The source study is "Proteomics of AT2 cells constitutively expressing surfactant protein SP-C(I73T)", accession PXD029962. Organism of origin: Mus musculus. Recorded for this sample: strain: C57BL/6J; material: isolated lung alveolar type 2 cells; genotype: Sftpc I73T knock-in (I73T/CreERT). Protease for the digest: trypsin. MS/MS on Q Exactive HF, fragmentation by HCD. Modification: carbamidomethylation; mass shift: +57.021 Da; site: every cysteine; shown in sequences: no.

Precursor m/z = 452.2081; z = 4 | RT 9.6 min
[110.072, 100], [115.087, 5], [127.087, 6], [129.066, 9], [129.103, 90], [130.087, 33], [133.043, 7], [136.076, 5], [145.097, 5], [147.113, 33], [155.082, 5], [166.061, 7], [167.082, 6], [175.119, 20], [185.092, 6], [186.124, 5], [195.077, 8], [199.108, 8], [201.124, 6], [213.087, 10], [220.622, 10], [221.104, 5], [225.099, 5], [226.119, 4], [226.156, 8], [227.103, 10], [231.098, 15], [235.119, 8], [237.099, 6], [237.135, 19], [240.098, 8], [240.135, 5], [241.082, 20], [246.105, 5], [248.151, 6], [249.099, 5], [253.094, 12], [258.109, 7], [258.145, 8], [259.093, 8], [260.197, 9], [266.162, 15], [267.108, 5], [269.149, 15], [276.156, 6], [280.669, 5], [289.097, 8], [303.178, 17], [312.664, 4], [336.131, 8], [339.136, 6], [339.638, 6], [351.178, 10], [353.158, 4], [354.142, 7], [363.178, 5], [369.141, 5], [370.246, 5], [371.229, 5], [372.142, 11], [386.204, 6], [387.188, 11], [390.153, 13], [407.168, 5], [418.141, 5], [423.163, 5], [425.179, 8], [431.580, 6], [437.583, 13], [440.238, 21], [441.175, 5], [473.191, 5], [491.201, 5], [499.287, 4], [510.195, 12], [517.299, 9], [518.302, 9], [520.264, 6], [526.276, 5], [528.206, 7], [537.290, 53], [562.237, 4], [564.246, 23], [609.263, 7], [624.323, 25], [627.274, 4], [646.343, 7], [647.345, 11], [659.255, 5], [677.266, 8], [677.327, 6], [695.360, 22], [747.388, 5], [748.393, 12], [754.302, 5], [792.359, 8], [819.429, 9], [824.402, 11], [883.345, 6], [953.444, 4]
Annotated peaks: y1 +R (175.119), y2 +Q (303.178), y3 +H (440.238), y3^2 (220.622), y4 +P (537.290), y4^2 (269.149), y5 +S (624.323), y5^2 (312.664), y6 +A (695.360), y7 +E (824.402), y8 +E (953.444), b6 (627.274), y4-17 (520.264), b6-18 (609.263), int. SEH-18 (336.131), int. SEH (354.142), int. PHQ (363.178), int. SEHS (441.175), H immonium (110.072)
Proposed peptide: VSEHSSPEEEASPHQR (firm)
Formula: C73H112N24O30
Monoisotopic mass: 1804.7976 Da
Mass error: +3.1 ppm
Intensity explained: 31%
Cleavages seen: 9 of 15
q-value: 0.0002
Protein: Protein phosphatase 1 regulatory subunit 1B (Ppp1r1b, Q60829)
Position in protein: 41-56
Protein's organism: Mus musculus
Measured neutral mass: 1804.803 Da
Order not shown by the fragments: V1-S6, P7-E8
Likely co-fragmented peptide: DHHTADLCQEK/3 at m/z 451.87, with y1 (147.113), b2 (253.094), y2 (276.156), b3 (390.153), b4 (491.201), b5 (562.237), y4 (564.246), b6 (677.266), y5 (677.327), y6 (792.359)